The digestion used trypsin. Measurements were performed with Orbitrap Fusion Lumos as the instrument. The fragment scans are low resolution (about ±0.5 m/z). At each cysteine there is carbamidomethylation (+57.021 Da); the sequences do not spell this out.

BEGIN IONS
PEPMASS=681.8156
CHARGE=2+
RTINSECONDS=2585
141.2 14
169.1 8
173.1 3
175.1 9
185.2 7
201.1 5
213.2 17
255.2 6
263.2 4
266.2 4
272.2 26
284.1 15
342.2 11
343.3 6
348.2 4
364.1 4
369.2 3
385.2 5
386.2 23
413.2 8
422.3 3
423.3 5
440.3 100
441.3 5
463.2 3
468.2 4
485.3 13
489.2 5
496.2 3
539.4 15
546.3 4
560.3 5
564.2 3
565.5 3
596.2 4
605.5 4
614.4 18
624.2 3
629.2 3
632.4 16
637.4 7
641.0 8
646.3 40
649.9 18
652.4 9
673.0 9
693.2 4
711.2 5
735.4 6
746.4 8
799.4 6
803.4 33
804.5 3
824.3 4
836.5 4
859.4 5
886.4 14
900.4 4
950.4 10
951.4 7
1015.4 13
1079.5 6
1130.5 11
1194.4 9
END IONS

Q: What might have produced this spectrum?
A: APDEM[Oxidation]GNFVNPR
How sure: probable, 90%
Alternatives: none

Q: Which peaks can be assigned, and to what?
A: 175.1 is y(1), 272.2 is y(2), 386.2 is y(3), 485.3 is y(4), 632.4 is y(5), 746.4 is y(6), 803.4 is y(7), 950.4 is y(8), 1079.5 is y(9), 1194.4 is y(10), 646.3 is y(11)++, 169.1 is b(2), 284.1 is b(3), 413.2 is b(4), 560.3 is b(5), 255.2 is y(2)-NH3, 369.2 is y(3)-NH3, 468.2 is y(4)-NH3, 614.4 is y(5)-H2O, 266.2 is b(3)-H2O, 141.2 is a(2), 385.2 is a(4), 673.0 is p-H2O++, 804.5 is y(7) isotope, 951.4 is y(8) isotope